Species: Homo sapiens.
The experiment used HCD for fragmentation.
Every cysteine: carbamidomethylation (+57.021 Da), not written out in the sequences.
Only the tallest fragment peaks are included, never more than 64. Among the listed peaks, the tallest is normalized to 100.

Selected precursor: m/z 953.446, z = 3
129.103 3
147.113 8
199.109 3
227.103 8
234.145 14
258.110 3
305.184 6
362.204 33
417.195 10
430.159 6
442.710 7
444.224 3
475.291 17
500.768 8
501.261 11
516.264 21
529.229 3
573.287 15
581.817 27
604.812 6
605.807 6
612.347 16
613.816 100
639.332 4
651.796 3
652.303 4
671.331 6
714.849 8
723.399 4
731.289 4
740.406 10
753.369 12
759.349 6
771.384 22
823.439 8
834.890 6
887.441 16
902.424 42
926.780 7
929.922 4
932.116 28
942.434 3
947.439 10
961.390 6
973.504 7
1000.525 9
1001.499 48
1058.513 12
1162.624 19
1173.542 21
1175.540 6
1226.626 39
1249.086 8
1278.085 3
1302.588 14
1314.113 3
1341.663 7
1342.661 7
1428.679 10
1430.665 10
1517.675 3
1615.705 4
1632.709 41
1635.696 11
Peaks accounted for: y1-H2O at 129.103; y1 at 147.113; internal PT at 199.109; internal PE at 227.103; y2 at 234.145; internal EQ at 258.110; y3 at 305.184; y4 at 362.204; b3 at 417.195; internal GDEQ at 430.159; b8-H2O 2+ at 442.710; y8 2+ at 444.224; y5 at 475.291; y9 2+ at 500.768; b4 at 516.264; b5 at 573.287; y11-CH4SO 2+ at 581.817; y11-H2O 2+ at 604.812; y6 at 612.347; y11 2+ at 613.816; y12-CH4SO 2+ at 639.332; b12 2+ at 651.796; b12 2+ isotope at 652.303; y12 2+ at 671.331; y13 2+ at 714.849; y7 at 740.406; b7-H2O at 753.369; b14 2+ at 759.349; b7 at 771.384; y15-NH3 2+ at 834.890; y8 at 887.441; b8 at 902.424; prec-CH4SO 3+ at 932.116; prec-H2O 3+ at 947.439; a9 at 973.504; y9 at 1000.525; b9 at 1001.499; b10 at 1058.513; y11-CH4SO at 1162.624; b11 at 1173.542; y11 at 1226.626; b22 2+ at 1249.086; b12 at 1302.588; y12 at 1341.663; y12 isotope at 1342.661; y13 at 1428.679; b13 at 1430.665; b14 at 1517.675; b15-NH3 at 1615.705; b15 at 1632.709
Peptide matches: {"RMEVGPTMVGDEQSDPELM(+15.99)QHLGASK": "99%"}
PTMs: oxidation on M19
Chemical formula: C117H192N34O43S3
Theoretical neutral mass: 2857.3045 Da
Bond coverage: 21 of 25
Protein match: GTP cyclohydrolase 1 feedback regulatory protein (GCHFR, P30047)
Residues: 11-36
Taxon: Homo sapiens
Residues whose order the peaks leave open: R1-E3, P6-T7, P16-E17